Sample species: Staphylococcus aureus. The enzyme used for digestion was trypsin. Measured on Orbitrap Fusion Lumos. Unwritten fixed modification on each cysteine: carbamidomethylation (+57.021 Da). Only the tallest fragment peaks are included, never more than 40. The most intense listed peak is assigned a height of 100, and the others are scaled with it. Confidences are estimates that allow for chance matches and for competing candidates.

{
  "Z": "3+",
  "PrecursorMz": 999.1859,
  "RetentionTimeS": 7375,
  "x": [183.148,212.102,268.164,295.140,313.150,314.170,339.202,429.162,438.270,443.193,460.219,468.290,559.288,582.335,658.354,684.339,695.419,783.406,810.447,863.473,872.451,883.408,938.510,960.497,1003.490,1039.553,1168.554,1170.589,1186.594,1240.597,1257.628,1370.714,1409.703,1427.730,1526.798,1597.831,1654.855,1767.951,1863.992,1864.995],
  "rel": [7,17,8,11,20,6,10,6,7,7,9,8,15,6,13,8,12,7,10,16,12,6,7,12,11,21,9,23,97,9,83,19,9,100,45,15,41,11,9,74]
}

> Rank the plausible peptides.
GAPNTFVVVDMPIGAVGISMTQDLNHALK
Probability: 0.99

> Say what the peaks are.
  468.290 y4
  582.335 y5
  695.419 y6
  810.447 y7
  938.510 y8
  1039.553 y9
  1170.589 y10
  1257.628 y11
  1370.714 y12
  1427.730 y13
  1526.798 y14
  1597.831 y15
  1654.855 y16
  1767.951 y17
  1864.995 y18
  1240.597 y11-NH3
  212.102 PN internal
  268.164 PIG internal
  295.140 PNT-H2O internal
  313.150 PNT internal
  314.170 VVD internal
  339.202 PIGA internal
  438.270 PIGAV internal
  443.193 VDMP internal
  460.219 PNTF internal
  559.288 PNTFV internal
  658.354 PNTFVV internal

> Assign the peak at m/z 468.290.
m/z 468.290 is due to y4, that is, the last 4 residues (HALK), charge 1+.

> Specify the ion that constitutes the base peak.
At m/z 1427.730: y13, corresponding to the last 13 residues (GISMTQDLNHALK), charge 1+.

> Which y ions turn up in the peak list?
y4, y5, y6, y7, y8, y9, y10, y11, y12, y13, y14, y15, y16, y17 and y18.

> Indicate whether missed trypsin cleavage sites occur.
No.